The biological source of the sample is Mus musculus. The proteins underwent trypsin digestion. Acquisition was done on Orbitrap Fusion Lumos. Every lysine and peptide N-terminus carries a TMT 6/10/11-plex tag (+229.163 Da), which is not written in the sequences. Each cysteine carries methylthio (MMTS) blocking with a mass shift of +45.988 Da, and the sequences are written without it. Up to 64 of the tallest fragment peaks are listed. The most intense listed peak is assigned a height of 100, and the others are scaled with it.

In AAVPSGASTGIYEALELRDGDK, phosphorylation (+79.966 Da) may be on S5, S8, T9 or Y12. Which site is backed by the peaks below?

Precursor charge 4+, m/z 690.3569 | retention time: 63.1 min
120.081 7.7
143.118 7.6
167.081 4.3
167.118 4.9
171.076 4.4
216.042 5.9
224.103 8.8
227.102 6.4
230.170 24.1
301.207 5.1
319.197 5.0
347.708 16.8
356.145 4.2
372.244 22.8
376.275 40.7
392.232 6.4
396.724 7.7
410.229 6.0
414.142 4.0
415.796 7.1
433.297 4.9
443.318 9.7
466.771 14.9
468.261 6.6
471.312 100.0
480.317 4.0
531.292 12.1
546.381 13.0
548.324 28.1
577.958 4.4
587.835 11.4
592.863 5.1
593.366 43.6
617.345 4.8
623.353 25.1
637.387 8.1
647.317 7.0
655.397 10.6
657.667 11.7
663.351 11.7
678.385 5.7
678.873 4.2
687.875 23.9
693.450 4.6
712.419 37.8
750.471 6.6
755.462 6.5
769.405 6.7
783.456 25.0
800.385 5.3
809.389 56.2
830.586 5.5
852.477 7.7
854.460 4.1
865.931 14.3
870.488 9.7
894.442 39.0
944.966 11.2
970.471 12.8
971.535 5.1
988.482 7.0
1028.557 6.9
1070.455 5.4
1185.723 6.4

Modification at Y12 explains y11^2 at 809.389, y12^2 at 865.931 and y13^2 at 894.442; modification at T9 does not. There is a fit between y11^2 at 809.389, y12^2 at 865.931 and y13^2 at 894.442 and Y12, and none between y11^2 at 809.389, y12^2 at 865.931 and y13^2 at 894.442 and S8. The ions b6 at 712.419, y11^2 at 809.389 and y13^2 at 894.442 fit Y12 and not S5. The modification is assigned to Y12: AAVPSGASTGIY(ph)EALELRDGDK.

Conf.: almost certain, 99%
Identified fragments:
immonium Y(ph)	216.04
intact tag	230.17
b1	301.21
b2	372.24
y1	376.28
y5^2	410.23
GIY(ph) internal	414.14
a3	443.32
y6^2	466.77
b3	471.31
y7^2	531.29
y3	548.32
y8^2	587.84
y9^2	623.35
b5-18	637.39
b5	655.40
y4	663.35
y10-18^2	678.87
y10^2	687.88
b6	712.42
a7	755.46
b7	783.46
y11-18^2	800.39
y11^2	809.39
b8-18	852.48
y12^2	865.93
b8	870.49
y13^2	894.44
y14^2	944.97
b9	971.54
y15^2	988.48
b10	1028.56